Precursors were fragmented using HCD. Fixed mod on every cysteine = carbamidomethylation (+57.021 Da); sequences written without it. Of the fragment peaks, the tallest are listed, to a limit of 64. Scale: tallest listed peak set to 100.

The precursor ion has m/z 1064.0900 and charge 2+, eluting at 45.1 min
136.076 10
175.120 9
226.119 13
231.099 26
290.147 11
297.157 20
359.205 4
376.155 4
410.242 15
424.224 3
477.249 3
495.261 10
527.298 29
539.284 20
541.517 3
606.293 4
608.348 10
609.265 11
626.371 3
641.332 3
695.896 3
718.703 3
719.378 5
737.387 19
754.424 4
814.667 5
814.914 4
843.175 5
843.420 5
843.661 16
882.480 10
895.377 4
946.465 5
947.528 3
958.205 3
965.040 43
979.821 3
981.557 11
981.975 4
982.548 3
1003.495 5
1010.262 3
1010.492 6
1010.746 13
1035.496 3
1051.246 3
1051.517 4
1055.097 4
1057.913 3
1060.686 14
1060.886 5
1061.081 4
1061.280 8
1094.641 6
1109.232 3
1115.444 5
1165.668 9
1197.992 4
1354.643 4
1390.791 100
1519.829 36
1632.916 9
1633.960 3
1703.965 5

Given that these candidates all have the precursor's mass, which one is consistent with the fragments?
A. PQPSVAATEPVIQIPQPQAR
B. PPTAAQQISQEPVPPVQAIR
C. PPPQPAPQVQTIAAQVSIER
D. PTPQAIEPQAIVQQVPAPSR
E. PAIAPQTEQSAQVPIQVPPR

PTPQAIEPQAIVQQVPAPSR, option D. b and y ions matched: 2 for A, 1 for B, 2 for C, 19 for D and 1 for E.

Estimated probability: 0.99
Fragment annotation: 175.120 = y1, 226.119 = internal PQ, 297.157 = internal PQA, 359.205 = y3, 410.242 = internal PQAI, 424.224 = b4, 477.249 = b5-H2O, 495.261 = b5, 527.298 = y5, 539.284 = internal PQAIE, 608.348 = b6, 626.371 = y6, 695.896 = y13++, 719.378 = b7-H2O, 737.387 = b7, 754.424 = y7, 882.480 = y8, 965.040 = y18++, 981.557 = y9, 1055.097 = precursor-H2O++, 1094.641 = y10, 1165.668 = y11, 1390.791 = y13, 1519.829 = y14, 1632.916 = y15, 1703.965 = y16